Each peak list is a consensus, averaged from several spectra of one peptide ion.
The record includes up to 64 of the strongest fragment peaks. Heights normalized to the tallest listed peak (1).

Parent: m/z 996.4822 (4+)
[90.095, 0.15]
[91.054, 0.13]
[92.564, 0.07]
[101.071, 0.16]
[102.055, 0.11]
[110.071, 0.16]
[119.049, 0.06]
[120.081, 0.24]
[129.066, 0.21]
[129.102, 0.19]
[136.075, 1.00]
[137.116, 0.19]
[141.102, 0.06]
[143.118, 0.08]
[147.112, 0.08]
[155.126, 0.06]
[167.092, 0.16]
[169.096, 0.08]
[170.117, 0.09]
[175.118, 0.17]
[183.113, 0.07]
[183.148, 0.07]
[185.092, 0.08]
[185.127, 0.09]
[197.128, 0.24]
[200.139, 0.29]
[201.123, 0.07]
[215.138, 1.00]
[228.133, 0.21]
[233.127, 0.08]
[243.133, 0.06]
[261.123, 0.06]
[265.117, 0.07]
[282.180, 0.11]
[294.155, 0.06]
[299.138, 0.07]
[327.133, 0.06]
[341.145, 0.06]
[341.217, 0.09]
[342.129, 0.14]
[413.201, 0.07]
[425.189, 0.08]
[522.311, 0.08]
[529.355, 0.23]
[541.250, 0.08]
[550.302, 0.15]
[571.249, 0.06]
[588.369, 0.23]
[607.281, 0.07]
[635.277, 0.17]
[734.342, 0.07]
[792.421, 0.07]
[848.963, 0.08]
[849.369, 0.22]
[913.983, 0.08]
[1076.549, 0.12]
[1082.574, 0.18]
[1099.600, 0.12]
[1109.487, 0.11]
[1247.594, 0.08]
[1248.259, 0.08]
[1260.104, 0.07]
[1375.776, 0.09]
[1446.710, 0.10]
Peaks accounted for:
175.118 y(1) +R
529.355 y(4) +VRV
1099.600 y(9)
550.302 y(9) 2+
792.421 y(13) 2+
848.963 y(14) 2+ +I
1076.549 y(17) 2+ +YYE
1247.594 y(30) 3+
243.133 b(2) +EI
1082.574 y(9)-NH3
102.055 a(1)
215.138 a(2)
200.139 internal IN-CO
228.133 internal IN
233.127 internal PY-CO
261.123 internal PY
265.117 internal TY
299.138 internal YY-CO
327.133 internal YY
342.129 internal PDE
571.249 internal PPFND
635.277 internal PYLC(cam)T
101.071 imm. Q
110.071 imm. H
120.081 imm. F
136.075 imm. Y
Top hit: EIPDEVHVDPYLC(cam)TYYYEINNQKPPFNDVRVR
Assignment confidence: 60%

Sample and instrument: Taxon: Escherichia coli. Fragment ions were generated by HCD.